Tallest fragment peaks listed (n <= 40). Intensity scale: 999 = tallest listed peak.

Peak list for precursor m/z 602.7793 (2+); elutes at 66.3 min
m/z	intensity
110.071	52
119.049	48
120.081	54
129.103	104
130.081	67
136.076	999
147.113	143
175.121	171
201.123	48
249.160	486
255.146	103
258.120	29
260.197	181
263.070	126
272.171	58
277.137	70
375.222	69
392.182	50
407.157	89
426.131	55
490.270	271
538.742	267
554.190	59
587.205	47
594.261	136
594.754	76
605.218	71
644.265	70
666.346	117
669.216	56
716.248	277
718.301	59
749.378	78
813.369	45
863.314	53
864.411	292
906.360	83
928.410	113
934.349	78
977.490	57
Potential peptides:
1) YLDM(+15.99)YQDIK (confidence 0.99)
Modified residues: oxidation on M4
Formula: C54H81N11O18S
Calculated monoisotopic mass: 1203.5482 Da
Precursor mass error: -3.4 ppm
Protein: Beta-cyclopiazonate dehydrogenase (CB0940_06506, A0A2G5I111)
Residues: 350-358
Residues whose order the peaks leave open: Y1-L2, Y5-Q6
Labelled peaks:
110.071	52	?
119.049	48	?
120.081	54	?
129.103	104	y1-H2O
130.081	67	?
136.076	999	imm Y
147.113	143	y1
175.121	171	?
201.123	48	?
249.160	486	a2
255.146	103	?
258.120	29	?
260.197	181	y2
263.070	126	int. DM(+15.99)
272.171	58	?
277.137	70	?
375.222	69	y3
392.182	50	b3
407.157	89	int. YQD
426.131	55	int. DM(+15.99)Y
490.270	271	?
538.742	267	?
554.190	59	int. DM(+15.99)YQ
587.205	47	?
594.261	136	?
594.754	76	?
605.218	71	?
644.265	70	?
666.346	117	y5
669.216	56	?
716.248	277	?
718.301	59	?
749.378	78	y6-CH4SO
813.369	45	?
863.314	53	?
864.411	292	y7-CH4SO
906.360	83	?
928.410	113	y7
934.349	78	?
977.490	57	y8-CH4SO

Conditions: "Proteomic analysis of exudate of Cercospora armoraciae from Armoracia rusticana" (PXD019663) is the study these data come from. The sample is from Cercospora armoraciae. Exudate collected after 20 days on PDA; cold acetone precipitation, urea/SDS solubilisation, DTT/iodoacetamide, filter-aided trypsin digestion; nano-LC C18 120 min gradient on Q Exactive, data-dependent HCD MS/MS, label-free. The sample: material: hyphal exudate droplets; medium: potato dextrose agar; time: 20 days growth. The proteins were cleaved with trypsin. Acquisition was done on Orbitrap Fusion Lumos.